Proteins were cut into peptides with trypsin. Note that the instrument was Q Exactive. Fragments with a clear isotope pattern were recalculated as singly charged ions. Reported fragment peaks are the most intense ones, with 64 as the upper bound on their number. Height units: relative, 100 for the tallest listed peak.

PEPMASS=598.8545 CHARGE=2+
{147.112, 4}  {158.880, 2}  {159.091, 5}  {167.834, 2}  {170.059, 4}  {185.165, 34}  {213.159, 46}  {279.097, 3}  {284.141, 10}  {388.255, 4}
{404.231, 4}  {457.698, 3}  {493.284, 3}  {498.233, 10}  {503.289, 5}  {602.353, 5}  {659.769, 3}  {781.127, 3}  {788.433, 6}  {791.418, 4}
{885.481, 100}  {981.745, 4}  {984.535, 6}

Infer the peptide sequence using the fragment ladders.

From precursor m/z 598.8545 and charge 2+, the neutral mass comes to 1195.694 Da.

Reading the y ions from the C-terminus, with water plus a proton (19.018) as the start:
y1 147.112: +128.094 = K
y3 388.255: +241.143 = a gap consistent with L/I + Q
y4 503.289: +115.034 = D
y5 602.353: +99.064 = V
y6 788.433: +186.080 = W
y7 885.481: +97.048 = P
y8 984.535: +99.054 = V
The whole peptide (MH+) lies 212.17 above the last y ion, matching a gap consistent with L/I + V

Combined: [212.17 Da]VPWVD[241.143 Da]K. These steps give only the mass of each gap.

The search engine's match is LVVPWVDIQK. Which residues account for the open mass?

Gap 212.17 -> LV (212.152)
Gap 241.143 -> IQ (241.143)
The peptide's calculated mass is 1195.696 Da.

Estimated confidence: 99%
Interpreted peaks: y1 +K 147.112 | y3 +IQ 388.255 | y4 +D 503.289 | y5 +V 602.353 | y6 +W 788.433 | y7 +P 885.481 | y8 +V 984.535 | b2 +LV 213.159 | a2 185.165 | PW internal 284.141 | PWVD internal 498.233 | Imm-W 159.091